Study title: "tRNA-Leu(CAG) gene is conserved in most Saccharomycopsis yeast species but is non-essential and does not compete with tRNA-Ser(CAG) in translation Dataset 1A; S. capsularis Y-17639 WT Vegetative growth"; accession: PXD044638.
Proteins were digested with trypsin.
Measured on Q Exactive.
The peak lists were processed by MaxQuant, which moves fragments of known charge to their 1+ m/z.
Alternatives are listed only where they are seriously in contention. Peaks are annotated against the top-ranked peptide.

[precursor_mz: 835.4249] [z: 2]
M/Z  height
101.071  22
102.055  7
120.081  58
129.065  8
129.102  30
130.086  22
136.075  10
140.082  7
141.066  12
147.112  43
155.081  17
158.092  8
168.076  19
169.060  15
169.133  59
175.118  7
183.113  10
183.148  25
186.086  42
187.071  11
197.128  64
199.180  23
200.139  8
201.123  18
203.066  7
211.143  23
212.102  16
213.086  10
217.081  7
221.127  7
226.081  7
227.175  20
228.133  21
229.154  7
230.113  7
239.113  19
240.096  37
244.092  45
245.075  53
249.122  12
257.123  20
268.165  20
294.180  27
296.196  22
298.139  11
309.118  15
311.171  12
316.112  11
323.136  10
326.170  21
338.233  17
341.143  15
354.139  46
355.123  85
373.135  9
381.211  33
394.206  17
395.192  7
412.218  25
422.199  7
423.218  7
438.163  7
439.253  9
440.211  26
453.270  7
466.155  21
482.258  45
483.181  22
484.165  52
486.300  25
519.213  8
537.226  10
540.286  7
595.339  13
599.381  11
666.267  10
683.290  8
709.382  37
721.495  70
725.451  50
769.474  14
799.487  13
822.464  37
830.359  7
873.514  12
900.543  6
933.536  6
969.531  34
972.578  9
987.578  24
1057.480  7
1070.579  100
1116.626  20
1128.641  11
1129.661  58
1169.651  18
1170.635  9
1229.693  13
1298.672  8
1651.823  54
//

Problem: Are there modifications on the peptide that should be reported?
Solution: No modifications to list.

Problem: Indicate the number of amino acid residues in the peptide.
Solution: 15 residues long.

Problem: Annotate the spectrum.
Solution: 147.112 (y1) | 294.180 (y2) | 381.211 (y3) | 482.258 (y4) | 595.339 (y5) | 709.382 (y6) | 822.464 (y7) | 969.531 (y8) | 1070.579 (y9) | 1169.651 (y10) | 186.086 (b2) | 257.123 (b3) | 129.102 (y1-H2O) | 130.086 (y1-NH3) | 168.076 (b2-H2O) | 169.060 (b2-NH3) | 239.113 (b3-H2O) | 240.096 (b3-NH3) | 354.139 (b4-H2O) | 355.123 (b4-NH3) | 483.181 (b5-H2O) | 484.165 (b5-NH3) | 683.290 (b7-H2O) | 830.359 (b8-H2O) | 1057.480 (b10-H2O) | 101.071 (a1) | 158.092 (a2) | 129.065 (int(GA)) | 183.113 (int(VT-H2O)) | 187.071 (int(AD)) | 200.139 (int(LN-CO)) | 201.123 (int(VT)) | 217.081 (int(DE-CO)) | 221.127 (int(TF-CO)) | 228.133 (int(LN)) | 244.092 (int(GAD)) | 245.075 (int(DE)) | 249.122 (int(TF)) | 316.112 (int(ADE)) | 373.135 (int(GADE)) | 102.055 (Imm-E) | 120.081 (Imm-F)

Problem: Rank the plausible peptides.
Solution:
1. QGADEVTFLNITSFK [firm]

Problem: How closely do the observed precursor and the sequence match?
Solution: -0.4 ppm, based on a calculated m/z of 835.4252.

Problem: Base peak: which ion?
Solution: mz=1070.579; ion=y9; description=the last 9 residues (TFLNITSFK), charge 1+

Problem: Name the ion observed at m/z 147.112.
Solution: m/z 147.112 corresponds to y1, i.e. the last residue (K), charge 1+.